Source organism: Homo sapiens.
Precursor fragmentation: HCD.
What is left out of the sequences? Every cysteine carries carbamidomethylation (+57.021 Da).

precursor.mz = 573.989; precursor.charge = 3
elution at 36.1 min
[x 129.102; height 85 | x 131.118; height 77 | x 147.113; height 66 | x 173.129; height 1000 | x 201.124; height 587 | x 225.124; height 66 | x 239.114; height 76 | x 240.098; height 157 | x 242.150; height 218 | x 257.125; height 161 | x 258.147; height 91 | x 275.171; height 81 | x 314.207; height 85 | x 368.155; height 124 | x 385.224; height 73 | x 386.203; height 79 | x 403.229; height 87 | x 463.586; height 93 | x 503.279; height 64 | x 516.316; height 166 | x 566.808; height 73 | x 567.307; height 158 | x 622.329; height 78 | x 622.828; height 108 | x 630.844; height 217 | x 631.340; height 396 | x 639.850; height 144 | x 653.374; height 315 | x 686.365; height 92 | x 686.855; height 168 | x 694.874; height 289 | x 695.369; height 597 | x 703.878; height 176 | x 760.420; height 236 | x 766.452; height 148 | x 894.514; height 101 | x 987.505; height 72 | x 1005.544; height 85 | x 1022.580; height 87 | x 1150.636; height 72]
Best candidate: SLIQQQQQIHLQQK (99%)
Modified residues: none; Formula: C74H126N24O23; Cleavages seen: 12 of 13; Taxon: Homo sapiens; Precursor neutral mass: 1718.945 Da
Matched peaks:
[x 129.102; height 85; ion y1-H2O | x 131.118; height 77; ion none | x 147.113; height 66; ion y1 | x 173.129; height 1000; ion a2 | x 201.124; height 587; ion b2 | x 225.124; height 66; ion none | x 239.114; height 76; ion none | x 240.098; height 157; ion none | x 242.150; height 218; ion internal IQ | x 257.125; height 161; ion internal QQ | x 258.147; height 91; ion y2-NH3 | x 275.171; height 81; ion y2 | x 314.207; height 85; ion b3 | x 368.155; height 124; ion none | x 385.224; height 73; ion none | x 386.203; height 79; ion y3-NH3 | x 403.229; height 87; ion y3 | x 463.586; height 93; ion none | x 503.279; height 64; ion y8-NH3++ | x 516.316; height 166; ion y4 | x 566.808; height 73; ion none | x 567.307; height 158; ion y9-NH3++ | x 622.329; height 78; ion none | x 622.828; height 108; ion none | x 630.844; height 217; ion none | x 631.340; height 396; ion y10-NH3++ | x 639.850; height 144; ion y10++ | x 653.374; height 315; ion y5 | x 686.365; height 92; ion none | x 686.855; height 168; ion none | x 694.874; height 289; ion none | x 695.369; height 597; ion y11-NH3++ | x 703.878; height 176; ion y11++ | x 760.420; height 236; ion y12++ | x 766.452; height 148; ion y6 | x 894.514; height 101; ion y7 | x 987.505; height 72; ion none | x 1005.544; height 85; ion y8-NH3 | x 1022.580; height 87; ion y8 | x 1150.636; height 72; ion y9]